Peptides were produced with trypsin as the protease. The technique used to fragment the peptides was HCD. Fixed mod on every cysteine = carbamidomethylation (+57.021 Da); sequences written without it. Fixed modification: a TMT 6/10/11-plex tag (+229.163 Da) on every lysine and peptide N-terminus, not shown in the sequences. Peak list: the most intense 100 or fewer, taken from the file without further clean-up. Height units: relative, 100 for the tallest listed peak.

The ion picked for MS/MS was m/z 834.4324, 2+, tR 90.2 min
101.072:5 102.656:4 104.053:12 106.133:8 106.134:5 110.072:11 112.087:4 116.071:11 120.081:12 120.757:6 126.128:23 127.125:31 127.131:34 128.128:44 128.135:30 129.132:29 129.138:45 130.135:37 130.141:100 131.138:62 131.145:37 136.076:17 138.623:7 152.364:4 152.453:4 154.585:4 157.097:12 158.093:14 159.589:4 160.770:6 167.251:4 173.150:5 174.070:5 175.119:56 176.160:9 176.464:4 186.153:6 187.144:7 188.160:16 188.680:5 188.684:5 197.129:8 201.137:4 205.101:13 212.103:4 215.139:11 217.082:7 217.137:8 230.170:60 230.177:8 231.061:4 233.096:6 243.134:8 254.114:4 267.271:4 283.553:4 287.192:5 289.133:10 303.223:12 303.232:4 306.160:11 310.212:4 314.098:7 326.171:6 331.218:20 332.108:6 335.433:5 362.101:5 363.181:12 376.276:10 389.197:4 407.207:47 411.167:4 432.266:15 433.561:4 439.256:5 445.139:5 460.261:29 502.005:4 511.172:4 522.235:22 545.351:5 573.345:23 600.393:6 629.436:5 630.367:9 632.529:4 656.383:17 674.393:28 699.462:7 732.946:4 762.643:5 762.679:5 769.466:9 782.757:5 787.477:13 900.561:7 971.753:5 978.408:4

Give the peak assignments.
175.119 is y1 +R, 306.160 is y2 +M, 407.207 is y3 +T, 522.235 is y4 +D, 331.218 is b1 +T, 460.261 is b2 +E, 573.345 is b3 +L, 674.393 is b4 +T, 787.477 is b5 +L, 900.561 is b6 +L, 158.093 is y1-17, 289.133 is y2-17, 389.197 is y3-18, 656.383 is b4-18, 769.466 is b5-18, 303.223 is a1, 432.266 is a2, 545.351 is a3, 187.144 is int. LT-28, 197.129 is int. LT-18, 205.101 is int. TM-28, 215.139 is int. LT, 217.082 is int. DT, 231.061 is int. DD, 233.096 is int. TM, 243.134 is int. EL, 314.098 is int. DDT-18, 332.108 is int. DDT, 362.101 is int. MDD, 104.053 is Imm-M, 112.087 is Imm-R-17, 230.170 is cleaved tag, 126.128 is reporter, 127.125 is reporter, 127.131 is reporter, 128.128 is reporter, 128.135 is reporter, 129.132 is reporter, 129.138 is reporter, 130.135 is reporter, 130.141 is reporter, 131.138 is reporter, 131.145 is reporter

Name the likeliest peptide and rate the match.
TELTLLMDDTMR
Estimated probability: 99%

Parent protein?
Su(Var)2-HP2, isoform A (Su(var)2-HP2, A1Z9S6), residues 908 to 919.

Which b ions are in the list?
b1, b2, b3, b4, b5 and b6.